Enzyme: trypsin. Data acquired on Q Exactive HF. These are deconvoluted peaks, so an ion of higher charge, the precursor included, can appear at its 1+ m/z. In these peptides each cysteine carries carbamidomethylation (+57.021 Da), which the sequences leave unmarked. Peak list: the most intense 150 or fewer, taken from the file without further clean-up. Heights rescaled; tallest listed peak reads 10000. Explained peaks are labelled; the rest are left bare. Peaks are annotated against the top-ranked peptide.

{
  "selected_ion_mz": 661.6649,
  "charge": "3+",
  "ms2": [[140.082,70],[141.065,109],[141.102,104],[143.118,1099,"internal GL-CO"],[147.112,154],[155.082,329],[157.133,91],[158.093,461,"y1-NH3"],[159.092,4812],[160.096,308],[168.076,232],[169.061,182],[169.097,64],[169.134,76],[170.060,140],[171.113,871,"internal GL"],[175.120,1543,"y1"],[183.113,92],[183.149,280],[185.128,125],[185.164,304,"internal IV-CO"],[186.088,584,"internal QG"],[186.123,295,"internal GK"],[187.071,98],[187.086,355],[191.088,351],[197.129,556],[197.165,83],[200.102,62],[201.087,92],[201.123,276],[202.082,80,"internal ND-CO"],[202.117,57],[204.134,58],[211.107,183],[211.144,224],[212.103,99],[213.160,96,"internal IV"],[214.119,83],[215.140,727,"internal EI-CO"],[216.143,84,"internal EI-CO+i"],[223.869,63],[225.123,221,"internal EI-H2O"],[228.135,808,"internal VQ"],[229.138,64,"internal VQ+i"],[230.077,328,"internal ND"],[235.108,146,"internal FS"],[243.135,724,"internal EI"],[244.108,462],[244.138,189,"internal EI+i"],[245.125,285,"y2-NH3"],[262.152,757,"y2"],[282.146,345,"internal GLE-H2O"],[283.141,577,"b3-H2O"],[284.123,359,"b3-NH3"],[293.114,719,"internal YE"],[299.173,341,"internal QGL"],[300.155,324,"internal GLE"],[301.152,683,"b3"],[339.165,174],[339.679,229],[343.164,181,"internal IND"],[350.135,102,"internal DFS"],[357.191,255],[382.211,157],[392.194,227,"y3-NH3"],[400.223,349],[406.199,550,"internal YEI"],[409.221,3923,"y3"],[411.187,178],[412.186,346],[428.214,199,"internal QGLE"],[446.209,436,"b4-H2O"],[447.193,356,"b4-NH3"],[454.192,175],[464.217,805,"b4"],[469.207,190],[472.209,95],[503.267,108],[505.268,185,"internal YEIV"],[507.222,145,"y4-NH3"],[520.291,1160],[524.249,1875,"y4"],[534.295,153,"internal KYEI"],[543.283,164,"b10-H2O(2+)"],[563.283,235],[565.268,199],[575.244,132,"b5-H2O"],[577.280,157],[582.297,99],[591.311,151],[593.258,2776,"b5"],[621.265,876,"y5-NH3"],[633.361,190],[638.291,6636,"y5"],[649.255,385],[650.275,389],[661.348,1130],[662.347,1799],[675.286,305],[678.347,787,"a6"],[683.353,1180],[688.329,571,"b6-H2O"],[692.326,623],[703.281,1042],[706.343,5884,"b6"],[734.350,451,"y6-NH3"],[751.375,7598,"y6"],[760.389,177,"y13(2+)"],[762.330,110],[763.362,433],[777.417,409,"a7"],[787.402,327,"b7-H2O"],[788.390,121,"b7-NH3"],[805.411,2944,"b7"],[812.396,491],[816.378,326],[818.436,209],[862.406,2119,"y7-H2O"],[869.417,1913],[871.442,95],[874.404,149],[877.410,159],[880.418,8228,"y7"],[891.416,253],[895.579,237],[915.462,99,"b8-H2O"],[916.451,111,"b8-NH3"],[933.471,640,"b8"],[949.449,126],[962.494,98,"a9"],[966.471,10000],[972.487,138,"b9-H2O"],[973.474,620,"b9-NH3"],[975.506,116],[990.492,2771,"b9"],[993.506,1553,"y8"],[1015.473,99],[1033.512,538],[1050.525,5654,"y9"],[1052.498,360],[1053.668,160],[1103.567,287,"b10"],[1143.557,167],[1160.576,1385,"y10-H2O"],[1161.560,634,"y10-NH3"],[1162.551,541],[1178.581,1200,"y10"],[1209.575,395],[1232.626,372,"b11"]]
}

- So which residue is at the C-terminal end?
  Arginine, i.e. R.

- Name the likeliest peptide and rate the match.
  1) DGKYEIVQGLEINDFSR (0.99)

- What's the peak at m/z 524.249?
  m/z 524.249 represents y4, namely the last 4 residues (DFSR), charge 1+.